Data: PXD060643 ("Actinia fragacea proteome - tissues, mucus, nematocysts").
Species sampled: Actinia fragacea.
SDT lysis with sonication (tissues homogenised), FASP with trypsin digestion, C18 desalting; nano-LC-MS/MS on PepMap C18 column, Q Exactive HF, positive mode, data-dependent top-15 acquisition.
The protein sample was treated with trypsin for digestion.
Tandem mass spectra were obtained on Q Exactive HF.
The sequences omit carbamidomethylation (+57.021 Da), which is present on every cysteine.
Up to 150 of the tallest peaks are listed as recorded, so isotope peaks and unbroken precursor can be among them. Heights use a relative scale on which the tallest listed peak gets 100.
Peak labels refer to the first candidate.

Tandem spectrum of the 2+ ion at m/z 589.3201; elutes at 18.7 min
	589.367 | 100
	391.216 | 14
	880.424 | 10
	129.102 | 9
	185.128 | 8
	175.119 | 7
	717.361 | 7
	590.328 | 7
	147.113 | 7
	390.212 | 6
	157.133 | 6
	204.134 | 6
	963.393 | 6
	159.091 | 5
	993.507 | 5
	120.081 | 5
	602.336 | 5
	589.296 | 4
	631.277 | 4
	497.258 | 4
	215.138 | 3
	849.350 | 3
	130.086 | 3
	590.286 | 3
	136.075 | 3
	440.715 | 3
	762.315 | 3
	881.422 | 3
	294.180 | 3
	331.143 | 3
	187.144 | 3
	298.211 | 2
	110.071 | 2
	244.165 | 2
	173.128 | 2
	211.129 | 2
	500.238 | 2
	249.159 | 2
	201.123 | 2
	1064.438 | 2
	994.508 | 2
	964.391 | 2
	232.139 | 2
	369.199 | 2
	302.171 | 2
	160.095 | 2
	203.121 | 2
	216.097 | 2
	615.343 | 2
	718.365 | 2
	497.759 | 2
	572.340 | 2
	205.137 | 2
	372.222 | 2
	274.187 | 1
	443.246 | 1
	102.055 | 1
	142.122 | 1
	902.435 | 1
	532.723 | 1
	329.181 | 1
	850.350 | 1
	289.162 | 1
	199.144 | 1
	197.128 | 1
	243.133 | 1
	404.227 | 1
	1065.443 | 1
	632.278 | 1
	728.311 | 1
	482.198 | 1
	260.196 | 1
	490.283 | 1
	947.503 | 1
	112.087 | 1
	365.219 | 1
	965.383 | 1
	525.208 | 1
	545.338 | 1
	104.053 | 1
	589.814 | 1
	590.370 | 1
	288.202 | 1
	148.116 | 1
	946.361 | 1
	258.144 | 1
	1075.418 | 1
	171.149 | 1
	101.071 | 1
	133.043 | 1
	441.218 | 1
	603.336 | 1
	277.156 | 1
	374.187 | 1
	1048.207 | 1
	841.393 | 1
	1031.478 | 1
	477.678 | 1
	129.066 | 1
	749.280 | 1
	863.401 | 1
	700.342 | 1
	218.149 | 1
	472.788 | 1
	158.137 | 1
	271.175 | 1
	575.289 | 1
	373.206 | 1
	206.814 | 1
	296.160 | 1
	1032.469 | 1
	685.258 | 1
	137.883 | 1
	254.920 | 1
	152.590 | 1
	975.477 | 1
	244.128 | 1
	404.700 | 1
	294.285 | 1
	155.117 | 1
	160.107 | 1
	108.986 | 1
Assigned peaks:
101.071  imm(Q)
112.087  imm(R-NH3)
136.075  imm(Y)
157.133  a2
158.137  a2 isotope
175.119  y1
185.128  b2
289.162  y2
298.211  b3
440.715  y7^2
441.218  y7^2 isotope
497.258  y8^2
497.759  y8^2 isotope
602.336  y5
603.336  y5 isotope
700.342  y6-NH3
717.361  y6
718.365  y6 isotope
863.401  y7-NH3
880.424  y7
881.422  y7 isotope
993.507  y8
994.508  y8 isotope
Candidates, best first:
1. ALLYDGQKNR (98%)
PTMs: none
Calculated monoisotopic mass: 1176.6251 Da
Intensity explained: 20%
Bond coverage: 6 of 9
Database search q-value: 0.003
Protein match: DELTA-actitoxin-Afr1c (A0A515MEN7)
Neutral mass: 1176.626 Da
Order taken from the database: A1-L2, G6-K8